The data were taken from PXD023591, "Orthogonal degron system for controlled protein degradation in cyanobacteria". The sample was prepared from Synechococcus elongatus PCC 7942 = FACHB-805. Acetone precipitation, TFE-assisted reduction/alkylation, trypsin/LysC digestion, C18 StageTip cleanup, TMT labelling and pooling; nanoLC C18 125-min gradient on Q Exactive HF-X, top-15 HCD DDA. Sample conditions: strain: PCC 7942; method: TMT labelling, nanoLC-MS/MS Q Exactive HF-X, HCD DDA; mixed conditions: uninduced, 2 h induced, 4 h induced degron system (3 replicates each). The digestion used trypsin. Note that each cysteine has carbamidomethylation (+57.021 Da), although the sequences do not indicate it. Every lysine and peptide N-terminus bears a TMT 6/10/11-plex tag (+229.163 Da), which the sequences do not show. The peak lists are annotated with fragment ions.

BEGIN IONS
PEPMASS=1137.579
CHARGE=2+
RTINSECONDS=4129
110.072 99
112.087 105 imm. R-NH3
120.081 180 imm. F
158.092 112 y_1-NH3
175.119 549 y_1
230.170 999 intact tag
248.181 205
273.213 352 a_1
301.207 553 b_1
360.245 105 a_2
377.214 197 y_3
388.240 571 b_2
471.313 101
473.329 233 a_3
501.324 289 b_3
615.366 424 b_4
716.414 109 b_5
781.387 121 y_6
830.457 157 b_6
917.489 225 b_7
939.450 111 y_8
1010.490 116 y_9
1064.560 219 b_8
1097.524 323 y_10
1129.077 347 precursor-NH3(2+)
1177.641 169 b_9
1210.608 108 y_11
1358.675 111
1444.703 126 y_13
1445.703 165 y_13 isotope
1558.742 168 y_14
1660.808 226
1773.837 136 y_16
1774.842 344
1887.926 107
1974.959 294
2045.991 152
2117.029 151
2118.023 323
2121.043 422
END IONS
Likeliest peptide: ASLNTNSFISAASFQETTR
Confidence: 99%
Formula: C95[13C]4H157N26[15N]O34 | Calculated mass: 2273.1491 Da | Explained intensity: 74% | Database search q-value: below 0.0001